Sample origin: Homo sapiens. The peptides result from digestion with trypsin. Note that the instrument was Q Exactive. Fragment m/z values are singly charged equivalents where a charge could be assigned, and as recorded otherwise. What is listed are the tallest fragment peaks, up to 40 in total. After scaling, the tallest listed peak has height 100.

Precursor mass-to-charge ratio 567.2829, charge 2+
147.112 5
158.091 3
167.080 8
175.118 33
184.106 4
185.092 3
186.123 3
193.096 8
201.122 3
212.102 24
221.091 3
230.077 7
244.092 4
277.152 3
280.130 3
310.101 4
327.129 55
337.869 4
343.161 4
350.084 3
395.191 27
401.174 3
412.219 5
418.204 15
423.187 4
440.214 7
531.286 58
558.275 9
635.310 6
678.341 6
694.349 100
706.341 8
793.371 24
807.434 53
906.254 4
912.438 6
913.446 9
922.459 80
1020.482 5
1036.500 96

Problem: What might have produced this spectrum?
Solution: PNDLYLQDR
Estimated confidence: 99%

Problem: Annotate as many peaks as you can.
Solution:
| m/z | ion |
|---|---|
| 158.091 | y1-NH3 |
| 175.118 | y1 |
| 184.106 | a2 |
| 212.102 | b2 |
| 230.077 | internal ND |
| 244.092 | internal QD |
| 277.152 | internal LY |
| 310.101 | b3-NH3 |
| 327.129 | b3 |
| 343.161 | internal NDL |
| 401.174 | y3-NH3 |
| 412.219 | a4 |
| 418.204 | y3 |
| 423.187 | b4-NH3 |
| 440.214 | b4 |
| 531.286 | y4 |
| 558.275 | prec-H2O++ |
| 694.349 | y5 |
| 807.434 | y6 |
| 922.459 | y7 |
| 1036.500 | y8 |

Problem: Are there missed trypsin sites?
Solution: Zero.

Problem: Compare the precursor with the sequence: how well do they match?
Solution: We calculate m/z 567.2829, so the error is 0.0 ppm.

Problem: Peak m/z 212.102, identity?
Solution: m/z 212.102 is labelled b2, which refers to the first 2 residues (PN), charge 1+.

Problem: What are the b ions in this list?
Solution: b2, b3 and b4.